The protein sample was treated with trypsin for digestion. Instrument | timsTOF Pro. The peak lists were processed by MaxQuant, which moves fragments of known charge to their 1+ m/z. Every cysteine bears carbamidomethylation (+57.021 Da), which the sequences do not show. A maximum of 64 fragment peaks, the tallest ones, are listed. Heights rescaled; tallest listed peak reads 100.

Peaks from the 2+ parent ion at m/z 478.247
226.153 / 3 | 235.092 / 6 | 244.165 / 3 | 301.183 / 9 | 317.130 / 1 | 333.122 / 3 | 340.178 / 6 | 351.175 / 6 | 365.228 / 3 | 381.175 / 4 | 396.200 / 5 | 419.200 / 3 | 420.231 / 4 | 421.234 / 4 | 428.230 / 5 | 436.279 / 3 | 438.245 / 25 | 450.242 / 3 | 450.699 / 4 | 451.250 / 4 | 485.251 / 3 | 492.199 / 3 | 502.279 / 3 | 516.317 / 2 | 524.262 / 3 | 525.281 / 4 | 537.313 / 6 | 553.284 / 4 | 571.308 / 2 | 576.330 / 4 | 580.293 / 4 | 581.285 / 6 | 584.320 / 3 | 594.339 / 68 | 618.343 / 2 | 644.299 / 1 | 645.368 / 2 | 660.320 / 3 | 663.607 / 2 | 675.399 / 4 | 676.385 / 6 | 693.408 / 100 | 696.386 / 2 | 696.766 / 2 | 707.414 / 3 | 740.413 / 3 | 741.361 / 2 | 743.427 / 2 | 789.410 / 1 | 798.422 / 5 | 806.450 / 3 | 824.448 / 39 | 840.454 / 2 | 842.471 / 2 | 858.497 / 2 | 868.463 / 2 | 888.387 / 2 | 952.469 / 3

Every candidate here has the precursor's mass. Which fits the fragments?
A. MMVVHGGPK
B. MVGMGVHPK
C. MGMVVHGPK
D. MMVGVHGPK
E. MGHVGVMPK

MMVGVHGPK, labeled D. Ion matches (b and y): 5 for A, 3 for B, 5 for C, 7 for D and 3 for E.

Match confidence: 0.99
Peak identities:
244.165	y2
301.183	y3
438.245	y4
537.313	y5
594.339	y6
693.408	y7
824.448	y8
226.153	y2-H2O
420.231	y4-H2O
676.385	y7-NH3
235.092	a2
351.175	int(GVHG)